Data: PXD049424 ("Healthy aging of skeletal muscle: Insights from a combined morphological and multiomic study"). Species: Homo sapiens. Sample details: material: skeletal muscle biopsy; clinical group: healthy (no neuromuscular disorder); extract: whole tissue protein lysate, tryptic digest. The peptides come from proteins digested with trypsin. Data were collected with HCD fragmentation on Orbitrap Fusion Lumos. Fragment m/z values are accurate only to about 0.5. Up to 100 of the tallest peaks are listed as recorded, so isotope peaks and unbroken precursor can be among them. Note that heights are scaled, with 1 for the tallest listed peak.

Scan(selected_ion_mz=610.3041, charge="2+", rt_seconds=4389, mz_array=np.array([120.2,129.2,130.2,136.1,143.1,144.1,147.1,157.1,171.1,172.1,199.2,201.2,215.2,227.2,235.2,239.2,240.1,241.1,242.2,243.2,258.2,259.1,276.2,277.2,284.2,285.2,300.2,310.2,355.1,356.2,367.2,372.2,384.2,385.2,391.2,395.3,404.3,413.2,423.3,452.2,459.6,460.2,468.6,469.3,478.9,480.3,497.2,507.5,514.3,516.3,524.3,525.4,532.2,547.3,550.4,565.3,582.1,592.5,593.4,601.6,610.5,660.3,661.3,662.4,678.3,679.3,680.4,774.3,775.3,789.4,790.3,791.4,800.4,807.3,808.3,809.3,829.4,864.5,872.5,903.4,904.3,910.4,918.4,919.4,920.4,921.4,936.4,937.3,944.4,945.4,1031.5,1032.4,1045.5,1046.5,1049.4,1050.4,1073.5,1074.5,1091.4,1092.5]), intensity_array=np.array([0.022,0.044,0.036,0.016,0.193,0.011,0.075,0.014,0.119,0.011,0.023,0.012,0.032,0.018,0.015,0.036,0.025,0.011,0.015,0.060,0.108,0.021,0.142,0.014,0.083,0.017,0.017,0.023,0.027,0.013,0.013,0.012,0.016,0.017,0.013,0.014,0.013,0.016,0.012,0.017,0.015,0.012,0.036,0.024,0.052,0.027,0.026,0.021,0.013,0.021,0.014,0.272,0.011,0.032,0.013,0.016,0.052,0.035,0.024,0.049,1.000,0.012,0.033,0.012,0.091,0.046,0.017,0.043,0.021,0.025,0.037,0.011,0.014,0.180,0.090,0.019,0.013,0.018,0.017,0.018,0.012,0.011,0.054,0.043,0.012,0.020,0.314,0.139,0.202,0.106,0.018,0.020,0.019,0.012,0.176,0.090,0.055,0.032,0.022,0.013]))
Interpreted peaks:
mz,ion
147.1,y1
276.2,y2
391.2,y3
547.3,y4
678.3,y5
807.3,y6
936.4,y7
468.6,y7++
1049.4,y8
525.4,y8++
582.1,y9++
171.1,b2
284.2,b3
413.2,b4
829.4,b7
944.4,b8
1073.5,b9
129.2,y1-H2O
258.2,y2-H2O
660.3,y5-H2O
661.3,y5-NH3
789.4,y6-H2O
790.3,y6-NH3
918.4,y7-H2O
1031.5,y8-H2O
1032.4,y8-NH3
524.3,b5-H2O
143.1,a2
385.2,a4
1045.5,a9
601.6,parent-H2O++
662.4,y5-NH3 iso1
679.3,y5 iso1
791.4,y6-NH3 iso1
808.3,y6 iso1
937.3,y7 iso1
945.4,b8 iso1
1050.4,y8 iso1
1074.5,b9 iso1
Peptide: GLLEEMRDEK (0.99)
Modifications: none | Elemental formula: C50H86N14O19S | Theoretical neutral mass: 1218.5914 Da | Bonds covered: 9 of 9 | Precursor neutral mass: 1218.594 Da